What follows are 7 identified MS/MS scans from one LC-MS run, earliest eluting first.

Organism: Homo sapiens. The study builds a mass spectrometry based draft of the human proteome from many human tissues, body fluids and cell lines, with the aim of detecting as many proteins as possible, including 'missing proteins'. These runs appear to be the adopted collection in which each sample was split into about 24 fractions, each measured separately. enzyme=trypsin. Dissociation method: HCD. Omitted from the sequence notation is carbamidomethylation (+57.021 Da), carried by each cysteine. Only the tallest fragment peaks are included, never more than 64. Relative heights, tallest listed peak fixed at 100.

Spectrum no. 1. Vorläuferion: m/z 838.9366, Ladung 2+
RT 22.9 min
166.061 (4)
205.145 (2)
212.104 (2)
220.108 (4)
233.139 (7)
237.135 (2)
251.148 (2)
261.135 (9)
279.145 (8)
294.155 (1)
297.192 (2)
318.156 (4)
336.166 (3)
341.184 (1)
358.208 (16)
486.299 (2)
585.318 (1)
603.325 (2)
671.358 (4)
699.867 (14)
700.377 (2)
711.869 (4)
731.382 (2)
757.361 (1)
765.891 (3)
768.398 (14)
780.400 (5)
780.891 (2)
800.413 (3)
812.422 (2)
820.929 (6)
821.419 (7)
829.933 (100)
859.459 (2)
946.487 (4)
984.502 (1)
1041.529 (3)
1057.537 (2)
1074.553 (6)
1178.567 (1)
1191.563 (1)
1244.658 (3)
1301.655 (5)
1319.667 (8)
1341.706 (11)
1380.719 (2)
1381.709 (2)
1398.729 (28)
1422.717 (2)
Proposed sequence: [Acetyl]-VHGPGIQSGTTNKPNK
Reliability: almost certain, 99%
Molecular formula: C71H117N23O24; Intensity explained: 81%; Backbone bonds with an ion: 10 of 15; From protein: Filamin-A (FLNA, P21333); Organism: Homo sapiens; Stretches of unproven order: G5-I6, G9-N12, P14-N15
Assigned peaks:
m/z 358.21: y3
m/z 486.30: y4
m/z 859.46: y8
m/z 946.49: y9
m/z 1074.55: y10
m/z 1244.66: y12
m/z 1341.71: y13
m/z 671.36: y13++
m/z 1398.73: y14
m/z 699.87: y14++
m/z 768.40: y15++
m/z 279.15: b2
m/z 336.17: b3
m/z 603.33: b6
m/z 731.38: b7
m/z 1191.56: b12
m/z 1319.67: b13
m/z 765.89: b15++
m/z 341.18: y3-NH3
m/z 1380.72: y14-H2O
m/z 1381.71: y14-NH3
m/z 261.14: b2-H2O
m/z 318.16: b3-H2O
m/z 585.32: b6-H2O
m/z 1301.66: b13-H2O
m/z 251.15: a2
m/z 829.93: p-H2O++
m/z 212.10: int(PN)

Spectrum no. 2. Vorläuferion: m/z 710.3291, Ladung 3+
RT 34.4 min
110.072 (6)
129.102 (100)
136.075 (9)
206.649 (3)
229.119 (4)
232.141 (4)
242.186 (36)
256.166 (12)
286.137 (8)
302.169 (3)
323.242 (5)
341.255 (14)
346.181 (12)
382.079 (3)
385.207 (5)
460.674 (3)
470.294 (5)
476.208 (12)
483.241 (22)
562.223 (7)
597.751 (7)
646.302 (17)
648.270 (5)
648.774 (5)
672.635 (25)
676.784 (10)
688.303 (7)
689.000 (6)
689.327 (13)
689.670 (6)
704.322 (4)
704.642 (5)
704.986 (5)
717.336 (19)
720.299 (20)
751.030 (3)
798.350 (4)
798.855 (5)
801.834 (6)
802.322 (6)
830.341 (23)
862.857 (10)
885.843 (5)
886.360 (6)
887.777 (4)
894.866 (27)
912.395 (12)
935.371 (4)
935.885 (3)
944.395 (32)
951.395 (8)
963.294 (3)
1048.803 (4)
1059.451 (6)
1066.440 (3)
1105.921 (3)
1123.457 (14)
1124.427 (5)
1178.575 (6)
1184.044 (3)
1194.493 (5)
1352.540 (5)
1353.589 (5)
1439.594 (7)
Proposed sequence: LKVEGYSGTAGDSM[Oxidation]AYHNGR
Reliability: almost certain, 99%
Molecular formula: C89H137N27O32S; Intensity explained: 67%; Backbone bonds with an ion: 17 of 19; From protein: Tenascin (TNC, P24821); Organism: Homo sapiens; Stretches of unproven order: S13-M14, G19-R20
Assigned peaks:
m/z 232.14: y2
m/z 346.18: y3
m/z 483.24: y4
m/z 646.30: y5
m/z 717.34: y6
m/z 951.40: y8
m/z 476.21: y8++
m/z 1066.44: y9
m/z 1123.46: y10
m/z 562.22: y10++
m/z 1194.49: y11
m/z 597.75: y11++
m/z 648.27: y12++
m/z 1352.54: y13
m/z 676.78: y13++
m/z 1439.59: y14
m/z 720.30: y14++
m/z 801.83: y15++
m/z 830.34: y16++
m/z 894.87: y17++
m/z 944.40: y18++
m/z 672.64: y19+++
m/z 242.19: b2
m/z 341.26: b3
m/z 470.29: b4
m/z 1178.58: b12
m/z 1059.45: y10-CH4SO
m/z 688.30: y14-CH4SO++
m/z 885.84: y17-H2O++
m/z 886.36: y17-NH3++
m/z 912.40: y18-CH4SO++
m/z 935.89: y18-NH3++
m/z 323.24: b3-H2O
m/z 704.32: p-H2O+++
m/z 704.64: p-NH3+++
m/z 229.12: int(VE)
m/z 286.14: int(VEG)
m/z 110.07: imm(H)
m/z 136.08: imm(Y)
m/z 648.77: y12++ iso1

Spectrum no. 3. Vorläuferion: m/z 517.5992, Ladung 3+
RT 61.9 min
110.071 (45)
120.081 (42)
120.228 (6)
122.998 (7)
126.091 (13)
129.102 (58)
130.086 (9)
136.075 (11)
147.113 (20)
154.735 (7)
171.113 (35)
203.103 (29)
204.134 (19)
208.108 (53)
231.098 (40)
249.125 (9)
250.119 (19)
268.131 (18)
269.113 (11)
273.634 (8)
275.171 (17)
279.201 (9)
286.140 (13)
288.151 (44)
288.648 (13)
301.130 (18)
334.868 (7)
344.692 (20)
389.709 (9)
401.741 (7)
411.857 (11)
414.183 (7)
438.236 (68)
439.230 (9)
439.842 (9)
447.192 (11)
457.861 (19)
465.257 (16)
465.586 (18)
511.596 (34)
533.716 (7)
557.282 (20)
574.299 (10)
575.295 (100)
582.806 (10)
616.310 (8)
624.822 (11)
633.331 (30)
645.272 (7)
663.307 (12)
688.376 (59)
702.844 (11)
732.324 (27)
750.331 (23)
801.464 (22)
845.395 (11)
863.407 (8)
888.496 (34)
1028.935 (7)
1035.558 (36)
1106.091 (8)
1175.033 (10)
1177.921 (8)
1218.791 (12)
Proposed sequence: [Acetyl]-DKTEFSIIHYAGK
Reliability: almost certain, 99%
Molecular formula: C71H107N17O22; Intensity explained: 73%; Backbone bonds with an ion: 12 of 12; From protein: Myosin-11 (MYH11, P35749); Organism: Homo sapiens; Stretches of unproven order: none
Assigned peaks:
m/z 147.11: y1
m/z 204.13: y2
m/z 275.17: y3
m/z 438.24: y4
m/z 575.30: y5
m/z 288.15: y5++
m/z 688.38: y6
m/z 344.69: y6++
m/z 801.46: y7
m/z 888.50: y8
m/z 1035.56: y9
m/z 582.81: y10++
m/z 633.33: y11++
m/z 465.26: y12+++
m/z 286.14: b2
m/z 663.31: b5
m/z 750.33: b6
m/z 863.41: b7
m/z 557.28: b9++
m/z 702.84: b12++
m/z 129.10: y1-H2O
m/z 130.09: y1-NH3
m/z 574.30: y10-NH3++
m/z 624.82: y11-NH3++
m/z 268.13: b2-H2O
m/z 269.11: b2-NH3
m/z 732.32: b6-H2O
m/z 845.40: b7-H2O
m/z 511.60: p-H2O+++
m/z 203.10: int(TE-CO)
m/z 231.10: int(TE)
m/z 301.13: int(HY)
m/z 110.07: imm(H)
m/z 120.08: imm(F)
m/z 136.08: imm(Y)

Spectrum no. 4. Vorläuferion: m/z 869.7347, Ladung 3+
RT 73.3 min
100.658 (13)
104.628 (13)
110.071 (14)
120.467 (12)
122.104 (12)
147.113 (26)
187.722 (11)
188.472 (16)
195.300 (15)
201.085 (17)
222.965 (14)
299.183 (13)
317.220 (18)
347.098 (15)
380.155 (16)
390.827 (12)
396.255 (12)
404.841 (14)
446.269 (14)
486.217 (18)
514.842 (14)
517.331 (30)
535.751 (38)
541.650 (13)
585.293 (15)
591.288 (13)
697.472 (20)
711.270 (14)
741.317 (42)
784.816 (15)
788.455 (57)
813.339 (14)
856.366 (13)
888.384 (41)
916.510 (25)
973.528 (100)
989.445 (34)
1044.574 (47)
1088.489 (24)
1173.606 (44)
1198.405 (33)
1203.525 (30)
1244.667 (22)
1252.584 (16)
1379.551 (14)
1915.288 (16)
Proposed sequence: [Acetyl]-AHEPTYFTVDCAEAGQGDVSIGIK
Reliability: almost certain, 99%
Molecular formula: C113H171N29O40S; Intensity explained: 61%; Backbone bonds with an ion: 14 of 23; From protein: Filamin-A (FLNA, P21333); Organism: Homo sapiens; Stretches of unproven order: A1-E3, P4-Y6, C11-A12, G17-V19, S20-I21, G22-I23
Assigned peaks:
m/z 147.11: y1
m/z 317.22: y3
m/z 517.33: y5
m/z 788.46: y8
m/z 916.51: y9
m/z 973.53: y10
m/z 1044.57: y11
m/z 1173.61: y12
m/z 380.16: b3
m/z 741.32: b6
m/z 888.38: b7
m/z 989.45: b8
m/z 1088.49: b9
m/z 1203.53: b10
m/z 486.22: b8-H2O++
m/z 535.75: b9-H2O++
m/z 201.09: int(AE)
m/z 347.10: int(DCA)
m/z 110.07: imm(H)

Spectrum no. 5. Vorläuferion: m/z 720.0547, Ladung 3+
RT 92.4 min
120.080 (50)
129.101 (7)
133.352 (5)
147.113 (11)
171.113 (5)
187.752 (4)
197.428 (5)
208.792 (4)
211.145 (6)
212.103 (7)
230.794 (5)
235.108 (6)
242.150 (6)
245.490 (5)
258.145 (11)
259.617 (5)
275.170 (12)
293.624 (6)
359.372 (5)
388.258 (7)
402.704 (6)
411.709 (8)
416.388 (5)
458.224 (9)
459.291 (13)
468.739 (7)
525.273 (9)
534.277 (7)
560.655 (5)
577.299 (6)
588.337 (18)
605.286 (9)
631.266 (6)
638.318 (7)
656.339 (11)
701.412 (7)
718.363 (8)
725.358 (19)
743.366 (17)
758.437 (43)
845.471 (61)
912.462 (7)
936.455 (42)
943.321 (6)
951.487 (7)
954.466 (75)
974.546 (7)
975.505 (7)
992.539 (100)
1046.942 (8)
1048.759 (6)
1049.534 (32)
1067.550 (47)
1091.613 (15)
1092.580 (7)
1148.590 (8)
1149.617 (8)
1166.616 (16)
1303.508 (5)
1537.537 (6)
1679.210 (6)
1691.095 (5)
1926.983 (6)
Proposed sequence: [Acetyl]-TIVHYSPNLVFSGIEAIQK
Reliability: almost certain, 99%
Molecular formula: C100H156N24O29; Intensity explained: 76%; Backbone bonds with an ion: 13 of 18; From protein: Integrin alpha-1 (ITGA1, P56199); Organism: Homo sapiens; Stretches of unproven order: T1-Y5, P7-N8
Assigned peaks:
m/z 147.11: y1
m/z 275.17: y2
m/z 388.26: y3
m/z 459.29: y4
m/z 588.34: y5
m/z 701.41: y6
m/z 758.44: y7
m/z 845.47: y8
m/z 992.54: y9
m/z 1091.61: y10
m/z 656.34: b5
m/z 743.37: b6
m/z 954.47: b8
m/z 1067.55: b9
m/z 534.28: b9++
m/z 1166.62: b10
m/z 129.10: y1-H2O
m/z 258.15: y2-NH3
m/z 975.51: y9-NH3
m/z 725.36: b6-H2O
m/z 411.71: b7-H2O++
m/z 936.46: b8-H2O
m/z 1049.53: b9-H2O
m/z 525.27: b9-H2O++
m/z 171.11: int(GI)
m/z 212.10: int(PN)
m/z 235.11: int(FS)
m/z 242.15: int(IQ)
m/z 120.08: imm(F)

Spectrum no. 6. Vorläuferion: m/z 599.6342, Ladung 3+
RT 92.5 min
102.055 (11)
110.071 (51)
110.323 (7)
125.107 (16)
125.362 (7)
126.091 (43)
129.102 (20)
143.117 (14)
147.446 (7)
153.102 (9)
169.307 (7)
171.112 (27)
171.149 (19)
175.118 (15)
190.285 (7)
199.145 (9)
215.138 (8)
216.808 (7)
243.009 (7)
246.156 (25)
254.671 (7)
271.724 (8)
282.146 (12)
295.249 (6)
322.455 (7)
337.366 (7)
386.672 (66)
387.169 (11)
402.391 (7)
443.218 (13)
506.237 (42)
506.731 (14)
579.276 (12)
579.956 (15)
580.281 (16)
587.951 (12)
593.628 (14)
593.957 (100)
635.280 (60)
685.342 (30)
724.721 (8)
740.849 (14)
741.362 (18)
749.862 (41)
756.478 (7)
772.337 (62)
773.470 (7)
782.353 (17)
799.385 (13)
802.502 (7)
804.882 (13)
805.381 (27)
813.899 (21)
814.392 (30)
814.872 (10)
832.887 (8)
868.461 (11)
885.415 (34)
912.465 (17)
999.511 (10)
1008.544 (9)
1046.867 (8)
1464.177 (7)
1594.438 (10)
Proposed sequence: [Acetyl]-KQELEEILHEMEAR
Reliability: almost certain, 99%
Molecular formula: C76H125N21O27S; Intensity explained: 62%; Backbone bonds with an ion: 10 of 13; From protein: Myosin-11 (MYH11, P35749); Organism: Homo sapiens; Stretches of unproven order: L4-E6, M11-E12
Assigned peaks:
m/z 175.12: y1
m/z 246.16: y2
m/z 506.24: y4
m/z 635.28: y5
m/z 772.34: y6
m/z 386.67: y6++
m/z 885.42: y7
m/z 443.22: y7++
m/z 685.34: y11++
m/z 749.86: y12++
m/z 813.90: y13++
m/z 171.11: b1
m/z 799.39: b6
m/z 912.47: b7
m/z 740.85: y12-H2O++
m/z 804.88: y13-H2O++
m/z 805.38: y13-NH3++
m/z 282.15: b2-NH3
m/z 782.35: b6-NH3
m/z 143.12: a1
m/z 593.63: p-H2O+++
m/z 593.96: p-NH3+++
m/z 102.06: imm(E)
m/z 110.07: imm(H)

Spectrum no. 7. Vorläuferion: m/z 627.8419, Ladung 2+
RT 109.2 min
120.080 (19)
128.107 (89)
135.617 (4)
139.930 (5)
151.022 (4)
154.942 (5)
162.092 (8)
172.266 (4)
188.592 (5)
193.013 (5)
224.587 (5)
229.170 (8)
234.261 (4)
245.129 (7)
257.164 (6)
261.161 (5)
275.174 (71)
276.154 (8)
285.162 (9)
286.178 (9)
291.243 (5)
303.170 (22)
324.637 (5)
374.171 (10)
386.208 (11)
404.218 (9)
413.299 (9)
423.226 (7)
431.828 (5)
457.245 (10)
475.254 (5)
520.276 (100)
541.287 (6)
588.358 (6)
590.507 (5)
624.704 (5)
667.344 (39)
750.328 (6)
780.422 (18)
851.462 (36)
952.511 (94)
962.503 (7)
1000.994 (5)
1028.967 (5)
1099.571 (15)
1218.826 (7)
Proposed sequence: [Acetyl]-LFTALFPFEK
Reliability: almost certain, 99%
Molecular formula: C64H91N11O15; Intensity explained: 82%; Backbone bonds with an ion: 8 of 9; From protein: Integrin alpha-M (ITGAM, P11215); Organism: Homo sapiens; Stretches of unproven order: E9-K10
Assigned peaks:
m/z 276.15: y2
m/z 423.23: y3
m/z 520.28: y4
m/z 667.34: y5
m/z 780.42: y6
m/z 851.46: y7
m/z 952.51: y8
m/z 1099.57: y9
m/z 303.17: b2
m/z 404.22: b3
m/z 475.25: b4
m/z 541.29: y9-H2O++
m/z 285.16: b2-H2O
m/z 386.21: b3-H2O
m/z 457.25: b4-H2O
m/z 128.11: a1
m/z 275.17: a2
m/z 245.13: int(FP)
m/z 261.16: int(LF)
m/z 286.18: int(TAL)
m/z 374.17: int(PFE)
m/z 120.08: imm(F)